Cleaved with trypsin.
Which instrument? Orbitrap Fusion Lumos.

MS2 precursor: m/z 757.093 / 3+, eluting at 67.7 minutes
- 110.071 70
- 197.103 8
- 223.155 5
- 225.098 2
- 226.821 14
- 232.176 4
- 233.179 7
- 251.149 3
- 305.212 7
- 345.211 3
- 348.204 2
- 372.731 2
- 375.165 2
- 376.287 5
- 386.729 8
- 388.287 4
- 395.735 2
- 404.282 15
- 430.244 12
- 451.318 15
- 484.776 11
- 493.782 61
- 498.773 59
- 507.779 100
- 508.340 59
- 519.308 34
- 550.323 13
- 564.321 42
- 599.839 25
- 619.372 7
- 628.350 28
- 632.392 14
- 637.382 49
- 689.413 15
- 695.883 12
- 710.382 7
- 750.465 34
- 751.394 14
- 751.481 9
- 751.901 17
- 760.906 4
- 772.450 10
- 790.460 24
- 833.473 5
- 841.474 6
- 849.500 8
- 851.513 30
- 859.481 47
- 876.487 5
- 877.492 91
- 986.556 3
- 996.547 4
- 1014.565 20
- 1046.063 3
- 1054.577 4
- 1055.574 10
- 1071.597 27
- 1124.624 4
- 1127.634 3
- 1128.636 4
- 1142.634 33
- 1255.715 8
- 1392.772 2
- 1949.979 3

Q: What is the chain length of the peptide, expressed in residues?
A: It has 16 residues.

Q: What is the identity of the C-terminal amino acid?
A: Lysine, i.e. K.

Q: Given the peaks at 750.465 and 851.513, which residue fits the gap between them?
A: A residue mass of 101.048, that of threonine (T), matches the observed gap of 101.048.

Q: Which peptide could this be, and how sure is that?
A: (+304.21)-VDIGTSHIAGYTLEGK(+304.21) (confidence 99%)

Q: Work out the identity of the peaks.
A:
451.318  y1
508.340  y2
637.382  y3
750.465  y4
851.513  y5
1071.597  y7
1142.634  y8
1392.772  y10
404.282  b1
519.308  b2
632.392  b3
689.413  b4
790.460  b5
877.492  b6
507.779  b7++
1127.634  b8
564.321  b8++
599.839  b9++
628.350  b10++
619.372  y3-H2O
1054.577  y7-NH3
1124.624  y8-H2O
772.450  b5-H2O
859.481  b6-H2O
996.547  b7-H2O
498.773  b7-H2O++
751.394  b12-H2O++
376.287  a1
849.500  a6
197.103  int. SH-CO
223.155  int. HI-CO
225.098  int. SH
251.149  int. HI
110.071  imm H
305.212  whole tag
751.901  b12-H2O++ M+1
1128.636  b8 M+1

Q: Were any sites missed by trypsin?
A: No missed cleavages.